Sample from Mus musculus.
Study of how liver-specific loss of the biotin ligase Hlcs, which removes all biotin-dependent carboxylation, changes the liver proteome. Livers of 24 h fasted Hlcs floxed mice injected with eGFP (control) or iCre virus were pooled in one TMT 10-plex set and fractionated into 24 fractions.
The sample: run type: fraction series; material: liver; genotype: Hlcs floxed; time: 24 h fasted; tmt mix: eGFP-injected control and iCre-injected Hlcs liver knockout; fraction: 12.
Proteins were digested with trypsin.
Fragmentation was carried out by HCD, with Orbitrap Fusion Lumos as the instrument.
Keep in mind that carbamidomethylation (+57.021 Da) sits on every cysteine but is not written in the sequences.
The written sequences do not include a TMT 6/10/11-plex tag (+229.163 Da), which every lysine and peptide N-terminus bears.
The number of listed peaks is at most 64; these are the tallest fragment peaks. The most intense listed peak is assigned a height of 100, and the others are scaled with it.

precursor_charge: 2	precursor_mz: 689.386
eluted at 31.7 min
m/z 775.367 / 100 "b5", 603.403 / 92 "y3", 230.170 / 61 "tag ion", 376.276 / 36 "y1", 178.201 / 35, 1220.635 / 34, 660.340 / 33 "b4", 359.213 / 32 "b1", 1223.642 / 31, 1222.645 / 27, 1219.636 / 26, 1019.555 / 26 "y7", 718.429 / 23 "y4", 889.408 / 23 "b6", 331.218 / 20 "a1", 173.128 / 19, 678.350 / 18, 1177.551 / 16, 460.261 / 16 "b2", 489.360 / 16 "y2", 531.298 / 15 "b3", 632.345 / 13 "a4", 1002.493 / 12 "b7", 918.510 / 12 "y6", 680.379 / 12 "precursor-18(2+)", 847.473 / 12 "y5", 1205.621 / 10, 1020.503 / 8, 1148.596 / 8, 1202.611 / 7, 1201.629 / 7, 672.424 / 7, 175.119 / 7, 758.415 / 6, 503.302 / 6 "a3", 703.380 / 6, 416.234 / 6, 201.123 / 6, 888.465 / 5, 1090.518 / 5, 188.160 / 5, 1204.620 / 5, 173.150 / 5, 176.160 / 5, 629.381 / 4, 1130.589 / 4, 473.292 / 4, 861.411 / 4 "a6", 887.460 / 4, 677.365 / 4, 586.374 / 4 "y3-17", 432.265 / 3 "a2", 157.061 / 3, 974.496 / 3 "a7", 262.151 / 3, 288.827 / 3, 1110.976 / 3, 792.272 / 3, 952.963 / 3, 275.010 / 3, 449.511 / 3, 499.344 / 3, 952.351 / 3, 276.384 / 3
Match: ETAEN[+0.9840]NLK
Match confidence: confident
Mods: deamidation on N5
Chemical formula: C53[13C]8H102N12[15N]2O21
Calculated monoisotopic mass: 1376.7553 Da
Intensity explained: 61%
Bond coverage: 7 of 7
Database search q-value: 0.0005
From protein: Heat shock protein 105 kDa (Hsph1, Q61699)
Protein positions: 127-134
Organism: Mus musculus
Precursor neutral mass: 1376.757 Da
Order not fixed by the main ion series: none